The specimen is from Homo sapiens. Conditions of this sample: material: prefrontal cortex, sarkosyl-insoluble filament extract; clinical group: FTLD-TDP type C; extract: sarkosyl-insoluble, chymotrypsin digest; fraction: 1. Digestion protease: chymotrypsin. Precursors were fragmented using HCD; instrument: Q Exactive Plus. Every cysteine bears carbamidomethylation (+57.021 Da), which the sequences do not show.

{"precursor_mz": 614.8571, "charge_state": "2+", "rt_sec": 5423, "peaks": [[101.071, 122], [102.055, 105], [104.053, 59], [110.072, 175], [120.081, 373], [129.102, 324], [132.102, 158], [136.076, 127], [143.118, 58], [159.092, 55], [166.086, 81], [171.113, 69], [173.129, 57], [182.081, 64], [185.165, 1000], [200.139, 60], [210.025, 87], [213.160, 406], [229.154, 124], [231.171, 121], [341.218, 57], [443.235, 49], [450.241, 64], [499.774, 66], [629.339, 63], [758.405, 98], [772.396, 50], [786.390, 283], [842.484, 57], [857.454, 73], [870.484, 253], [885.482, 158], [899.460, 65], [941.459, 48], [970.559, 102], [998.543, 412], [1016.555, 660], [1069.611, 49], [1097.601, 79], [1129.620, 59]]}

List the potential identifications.
VIMERLQQVL
Est. probability: 0.99

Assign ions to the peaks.
101.071	imm Q
102.055	imm E
104.053	imm M
132.102	y1
185.165	a2
213.160	b2
231.171	y2
341.218	y3-H2O
499.774	b8^2
629.339	b5
842.484	a7
870.484	b7
998.543	b8
1016.555	y8
1069.611	a9
1097.601	b9

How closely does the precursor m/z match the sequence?
Theory gives m/z 614.8577; the error is then -1.0 ppm.

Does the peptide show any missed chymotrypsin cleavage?
The count is 1, after L6.

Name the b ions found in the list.
b2, b5, b7, b8 and b9.

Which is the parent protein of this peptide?
Importin subunit beta-1 (KPNB1, Q14974), residues 553 to 562.